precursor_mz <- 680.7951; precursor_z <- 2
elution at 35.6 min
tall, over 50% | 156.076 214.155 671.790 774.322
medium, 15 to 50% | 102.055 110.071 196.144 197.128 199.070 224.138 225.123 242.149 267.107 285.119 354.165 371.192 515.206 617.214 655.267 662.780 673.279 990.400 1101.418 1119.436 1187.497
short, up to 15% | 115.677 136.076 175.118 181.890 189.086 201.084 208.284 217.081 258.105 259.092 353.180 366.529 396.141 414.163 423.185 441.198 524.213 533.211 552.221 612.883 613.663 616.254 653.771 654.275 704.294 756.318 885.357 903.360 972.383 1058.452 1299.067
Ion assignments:
E immonium	102.055
H immonium	110.071
y1	156.076
internal-ES-CO	189.086
internal-ES-H2O	199.070
a2	214.155
internal-ES	217.081
b2-H2O	224.138
b2-NH3	225.123
b2	242.149
internal-EE	259.092
y2-H2O	267.107
y2	285.119
b3-H2O	353.180
b3-NH3	354.165
b3	371.192
y3	414.163
b4-NH3	441.198
y4	515.206
y5	616.254
y6-H2O	655.267
p-H2O++	671.790
y6	673.279
y7-H2O	756.318
y7	774.322
y8-H2O	885.357
y8	903.360
y9-H2O	972.383
y9	990.400
b10-H2O	1058.452
y10-H2O	1101.418
y10	1119.436
b11-H2O	1187.497
Leading candidate: QLESETGTTEEH
Certainty: very high
PTMs: none | Formula: C54H85N15O26 | Monoisotopic mass: 1359.5790 Da | Bond coverage: 10 of 11 | Protein: F-BAR and double SH3 domains protein 2 (FCHSD2, O94868) | Protein positions: 311-322 | Taxon: Homo sapiens | Precursor neutral mass: 1359.576 Da | Order not shown by the fragments: Q1-L2

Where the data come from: Taxon: Homo sapiens. Sample conditions: material: colorectal tissue, microdissected cells (FFPE); clinical group: cancer. Fragmentation = HCD.